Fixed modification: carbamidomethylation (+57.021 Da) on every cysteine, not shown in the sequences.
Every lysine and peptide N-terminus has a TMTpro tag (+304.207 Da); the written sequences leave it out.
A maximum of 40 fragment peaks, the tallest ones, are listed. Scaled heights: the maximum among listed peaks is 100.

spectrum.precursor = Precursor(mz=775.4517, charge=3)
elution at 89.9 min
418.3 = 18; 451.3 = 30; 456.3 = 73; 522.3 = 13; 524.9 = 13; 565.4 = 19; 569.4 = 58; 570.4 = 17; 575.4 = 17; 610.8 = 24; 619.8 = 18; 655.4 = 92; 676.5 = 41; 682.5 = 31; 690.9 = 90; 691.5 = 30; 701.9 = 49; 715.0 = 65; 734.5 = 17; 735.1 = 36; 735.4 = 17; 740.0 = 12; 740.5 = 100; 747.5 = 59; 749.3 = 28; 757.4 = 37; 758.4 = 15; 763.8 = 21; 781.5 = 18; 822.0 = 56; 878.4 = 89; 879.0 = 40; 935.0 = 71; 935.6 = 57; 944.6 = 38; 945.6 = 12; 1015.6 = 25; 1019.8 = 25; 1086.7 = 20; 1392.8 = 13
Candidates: {"QHPLNTATAAAYVLLPLAR": "probable"}
Formula: C100[13C]7H175N27[15N]2O28
Mass error: -0.2 ppm
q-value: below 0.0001
Precursor neutral mass: 2323.333 Da
Order not fixed by the main ion series: Q1-A9, P16-R19
Assigned peaks:
| m/z | ion |
|---|---|
| 456.3 | y4 |
| 569.4 | y5 |
| 682.5 | y6 |
| 781.5 | y7 |
| 944.6 | y8 |
| 1015.6 | y9 |
| 1086.7 | y10 |
| 619.8 | b9^2 |
| 655.4 | b10^2 |
| 690.9 | b11^2 |
| 822.0 | b13^2 |
| 879.0 | b14^2 |
| 935.0 | b15^2 |
| 524.9 | b7-H2O^2 |
| 610.8 | b9-H2O^2 |
| 945.6 | y8 M+1 |

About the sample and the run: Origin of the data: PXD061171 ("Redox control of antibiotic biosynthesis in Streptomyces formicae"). Taxonomy: Streptomyces formicae. Experimental condition: material: whole-cell biomass; medium: SFM agar; time: 5 days growth. The protease here was trypsin. These are CID spectra acquired on Orbitrap Eclipse. Fragment tolerance: 0.5 m/z.